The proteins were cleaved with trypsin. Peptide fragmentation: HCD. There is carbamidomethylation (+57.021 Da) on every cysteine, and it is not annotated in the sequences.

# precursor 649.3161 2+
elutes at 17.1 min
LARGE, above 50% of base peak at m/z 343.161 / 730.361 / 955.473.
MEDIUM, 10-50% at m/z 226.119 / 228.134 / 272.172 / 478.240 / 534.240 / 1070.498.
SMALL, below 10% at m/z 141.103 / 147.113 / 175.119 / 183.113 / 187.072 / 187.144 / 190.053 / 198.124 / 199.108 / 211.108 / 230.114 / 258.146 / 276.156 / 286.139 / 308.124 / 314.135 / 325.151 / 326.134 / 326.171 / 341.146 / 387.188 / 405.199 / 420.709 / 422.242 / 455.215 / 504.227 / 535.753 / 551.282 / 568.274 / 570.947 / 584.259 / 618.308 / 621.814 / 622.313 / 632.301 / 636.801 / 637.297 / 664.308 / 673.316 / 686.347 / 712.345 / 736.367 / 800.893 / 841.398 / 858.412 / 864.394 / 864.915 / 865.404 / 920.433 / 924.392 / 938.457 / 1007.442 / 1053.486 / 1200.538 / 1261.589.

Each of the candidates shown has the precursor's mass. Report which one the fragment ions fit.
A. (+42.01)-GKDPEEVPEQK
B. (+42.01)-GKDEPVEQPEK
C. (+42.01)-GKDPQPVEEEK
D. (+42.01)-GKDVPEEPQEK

Candidate C: (+42.01)-GKDPQPVEEEK.

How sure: confident, 98%
Ion assignments: y8 (955.473), y6 (730.361), b3 (343.161), y9 (1070.498), b2 (228.134), internal PQ (226.119), y8^2 (478.240), y4 (534.240), b2-NH3 (211.108), y7-NH3 (841.398), internal DPQ (341.146), internal PVEEE (584.259), b3-H2O (325.151), y3 (405.199), b5 (568.274), y7 (858.412), y3-H2O (387.188), internal PVEE (455.215), b3-NH3 (326.134), y2 (276.156), internal PQPVE (551.282), y6-H2O (712.345), y2-H2O (258.146), internal PQ-CO (198.124), y7-H2O^2 (420.709), y9^2 (535.753), y1 (147.113), internal PQPV (422.242), internal PVE (326.171)